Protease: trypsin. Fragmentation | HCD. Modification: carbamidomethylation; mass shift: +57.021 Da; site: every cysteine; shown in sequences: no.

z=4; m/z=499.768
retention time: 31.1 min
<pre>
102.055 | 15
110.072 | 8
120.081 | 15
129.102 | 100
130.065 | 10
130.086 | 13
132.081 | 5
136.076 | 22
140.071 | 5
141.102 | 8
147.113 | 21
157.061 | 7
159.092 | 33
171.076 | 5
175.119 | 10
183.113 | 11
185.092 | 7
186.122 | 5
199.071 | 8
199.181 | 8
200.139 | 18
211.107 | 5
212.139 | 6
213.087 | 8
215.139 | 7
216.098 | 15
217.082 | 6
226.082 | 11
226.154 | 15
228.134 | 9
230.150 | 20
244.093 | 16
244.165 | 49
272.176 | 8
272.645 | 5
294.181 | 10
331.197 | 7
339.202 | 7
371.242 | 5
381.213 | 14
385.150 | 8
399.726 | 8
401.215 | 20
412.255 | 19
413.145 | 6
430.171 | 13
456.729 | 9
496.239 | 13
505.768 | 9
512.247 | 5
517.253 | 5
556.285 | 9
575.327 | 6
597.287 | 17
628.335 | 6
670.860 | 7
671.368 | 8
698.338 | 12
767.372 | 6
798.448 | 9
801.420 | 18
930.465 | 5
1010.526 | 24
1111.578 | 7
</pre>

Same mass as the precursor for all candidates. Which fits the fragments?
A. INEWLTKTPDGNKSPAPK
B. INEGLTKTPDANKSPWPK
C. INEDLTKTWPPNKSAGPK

Choice A, INEWLTKTPDGNKSPAPK. Per candidate, the matched b and y ions number 11 for A, 4 for B and 7 for C.

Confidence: almost certain
Labelled peaks: 147.113 y1 +K, 244.165 y2 +P, 412.255 y4 +PA, 798.448 y8, 399.726 y8++, 1010.526 y10 +PD, 505.768 y10++, 1111.578 y11 +T, 556.285 y11++, 670.860 y13++ +TK, 228.134 b2 +IN, 129.102 y1-H2O, 130.086 y1-NH3, 226.154 y2-H2O, 211.107 b2-NH3, 200.139 a2, 331.197 internal TKT, 430.171 internal NEW, 512.247 internal PDGNK, 102.055 immonium E, 159.092 immonium W, 671.368 y13++ isotope